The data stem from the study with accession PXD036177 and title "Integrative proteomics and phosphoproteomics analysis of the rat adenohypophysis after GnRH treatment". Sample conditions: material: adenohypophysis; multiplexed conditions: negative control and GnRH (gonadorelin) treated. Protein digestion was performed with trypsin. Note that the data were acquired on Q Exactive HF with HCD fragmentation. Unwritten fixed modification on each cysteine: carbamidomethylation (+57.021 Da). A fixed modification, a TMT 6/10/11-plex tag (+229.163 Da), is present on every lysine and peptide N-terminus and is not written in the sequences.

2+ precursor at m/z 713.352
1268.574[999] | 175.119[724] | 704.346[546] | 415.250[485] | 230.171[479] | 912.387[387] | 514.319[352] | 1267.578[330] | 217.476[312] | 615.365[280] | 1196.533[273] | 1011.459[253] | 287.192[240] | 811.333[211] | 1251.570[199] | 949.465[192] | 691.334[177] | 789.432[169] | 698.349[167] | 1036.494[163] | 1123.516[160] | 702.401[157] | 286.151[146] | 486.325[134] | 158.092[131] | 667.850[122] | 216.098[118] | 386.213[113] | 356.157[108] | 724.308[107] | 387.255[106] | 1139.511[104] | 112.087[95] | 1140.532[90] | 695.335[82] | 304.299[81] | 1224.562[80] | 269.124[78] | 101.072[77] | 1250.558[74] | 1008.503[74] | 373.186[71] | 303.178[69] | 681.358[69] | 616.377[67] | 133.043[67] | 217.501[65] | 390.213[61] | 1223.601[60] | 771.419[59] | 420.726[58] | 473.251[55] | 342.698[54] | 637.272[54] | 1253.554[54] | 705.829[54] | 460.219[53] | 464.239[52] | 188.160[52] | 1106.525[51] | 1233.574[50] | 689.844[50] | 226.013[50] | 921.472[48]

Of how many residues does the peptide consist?
Residue count: 11.

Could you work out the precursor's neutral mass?
Result 1424.689 Da; calc: (m/z − 1.00728) × 2.

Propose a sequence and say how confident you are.
GQVTSSCSSQR [very high]

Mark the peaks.
- 175.119: y1+
- 303.178: y2+
- 390.213: y3+
- 637.272: y5+
- 724.308: y6+
- 811.333: y7+
- 912.387: y8+
- 1011.459: y9+
- 1139.511: y10+
- 287.192: b1+
- 415.250: b2+
- 514.319: b3+
- 615.365: b4+
- 702.401: b5+
- 789.432: b6+
- 949.465: b7+
- 1036.494: b8+
- 1123.516: b9+
- 1251.570: b10+
- 158.092: y1-NH3+
- 286.151: y2-NH3+
- 373.186: y3-NH3+
- 460.219: y4-NH3+
- 771.419: b6-H2O+
- 1233.574: b10-H2O+
- 387.255: a2+
- 486.325: a3+
- 921.472: a7+
- 1008.503: a8+
- 704.346: parent-H2O++
- 216.098: internal SQ
- 101.072: Q immonium
- 112.087: R-NH3 immonium
- 133.043: C(cam) immonium
- 230.171: intact tag